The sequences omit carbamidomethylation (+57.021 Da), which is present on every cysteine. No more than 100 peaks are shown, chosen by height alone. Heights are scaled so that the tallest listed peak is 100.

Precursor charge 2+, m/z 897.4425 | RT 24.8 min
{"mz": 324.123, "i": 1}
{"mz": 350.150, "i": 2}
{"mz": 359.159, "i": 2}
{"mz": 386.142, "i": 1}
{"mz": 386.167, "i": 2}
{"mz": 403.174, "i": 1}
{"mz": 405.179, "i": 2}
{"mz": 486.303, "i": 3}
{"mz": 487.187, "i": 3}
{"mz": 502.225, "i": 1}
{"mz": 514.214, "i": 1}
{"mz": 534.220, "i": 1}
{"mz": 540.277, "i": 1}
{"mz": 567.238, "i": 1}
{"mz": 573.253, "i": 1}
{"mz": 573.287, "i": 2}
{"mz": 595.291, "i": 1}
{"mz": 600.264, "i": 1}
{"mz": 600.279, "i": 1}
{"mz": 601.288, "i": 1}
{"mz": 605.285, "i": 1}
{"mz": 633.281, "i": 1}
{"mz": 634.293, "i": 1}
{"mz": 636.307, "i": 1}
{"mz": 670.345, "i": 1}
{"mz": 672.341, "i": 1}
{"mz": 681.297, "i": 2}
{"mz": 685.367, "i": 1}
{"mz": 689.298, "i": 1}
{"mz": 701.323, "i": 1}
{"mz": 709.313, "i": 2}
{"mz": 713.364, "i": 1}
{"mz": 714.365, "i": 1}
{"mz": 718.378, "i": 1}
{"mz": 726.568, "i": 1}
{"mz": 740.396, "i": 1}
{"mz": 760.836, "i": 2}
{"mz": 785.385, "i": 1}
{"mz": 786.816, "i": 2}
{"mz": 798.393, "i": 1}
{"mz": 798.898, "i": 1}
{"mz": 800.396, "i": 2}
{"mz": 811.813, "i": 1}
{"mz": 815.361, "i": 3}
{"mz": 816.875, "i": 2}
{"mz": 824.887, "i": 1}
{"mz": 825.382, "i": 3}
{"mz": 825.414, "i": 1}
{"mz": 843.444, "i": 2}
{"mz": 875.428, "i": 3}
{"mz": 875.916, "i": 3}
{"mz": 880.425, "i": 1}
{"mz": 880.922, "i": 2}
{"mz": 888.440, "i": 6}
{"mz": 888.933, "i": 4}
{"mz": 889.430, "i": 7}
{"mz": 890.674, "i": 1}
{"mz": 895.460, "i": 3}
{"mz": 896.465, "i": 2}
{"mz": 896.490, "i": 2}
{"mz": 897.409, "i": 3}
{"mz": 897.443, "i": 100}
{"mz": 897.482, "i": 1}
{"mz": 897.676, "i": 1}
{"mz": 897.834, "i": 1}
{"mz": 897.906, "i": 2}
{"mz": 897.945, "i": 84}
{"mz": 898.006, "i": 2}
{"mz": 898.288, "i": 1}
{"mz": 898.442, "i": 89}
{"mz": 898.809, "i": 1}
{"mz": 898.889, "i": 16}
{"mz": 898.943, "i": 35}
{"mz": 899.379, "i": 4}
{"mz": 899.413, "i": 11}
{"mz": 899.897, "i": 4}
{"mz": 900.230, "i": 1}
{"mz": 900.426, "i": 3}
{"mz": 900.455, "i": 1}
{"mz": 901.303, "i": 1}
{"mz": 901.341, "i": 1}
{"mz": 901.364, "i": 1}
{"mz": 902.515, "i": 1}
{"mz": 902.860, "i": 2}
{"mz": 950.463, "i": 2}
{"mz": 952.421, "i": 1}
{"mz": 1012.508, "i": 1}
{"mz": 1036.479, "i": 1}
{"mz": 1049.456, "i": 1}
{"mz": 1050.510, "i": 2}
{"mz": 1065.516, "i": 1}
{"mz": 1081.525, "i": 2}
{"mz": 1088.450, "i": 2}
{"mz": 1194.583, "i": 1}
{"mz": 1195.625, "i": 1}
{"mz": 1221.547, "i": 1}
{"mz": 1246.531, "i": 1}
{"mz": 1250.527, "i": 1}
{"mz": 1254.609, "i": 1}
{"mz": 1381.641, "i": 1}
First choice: TPCQLLADHANSPNKK (98%)
Formula: C75H124N24O25S; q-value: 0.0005; Order not fixed by the main ion series: T1-P2, A7-D8, A10-N11, P13-K16
Assigned peaks: y4+ 486.303; y8+ 895.460; y10+ +AD 1081.525; y13++ +QLL 718.378; y14++ +C 798.393; b4+ 487.187; b5+ +L 600.279; b6+ +L 713.364; b8+ +AD 899.413; b9+ +H 1036.479; b11+ +AN 1221.547; y6-NH3+ 670.345; y7-H2O+ 740.396; a6+ 685.367; precursor-H2O++ 888.440; precursor++ 897.443; internal-PCQ 386.142; b6+ isotope 714.365; y14++ isotope 798.898; y8+ isotope 896.465

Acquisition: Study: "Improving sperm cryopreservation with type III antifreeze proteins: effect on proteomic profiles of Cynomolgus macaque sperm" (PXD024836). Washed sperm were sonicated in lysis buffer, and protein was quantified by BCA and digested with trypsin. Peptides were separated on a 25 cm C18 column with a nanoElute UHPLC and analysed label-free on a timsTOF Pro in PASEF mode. The sample: organism: Macaca fascicularis; material: sperm. Proteins were digested with trypsin. The data come from timsTOF Pro.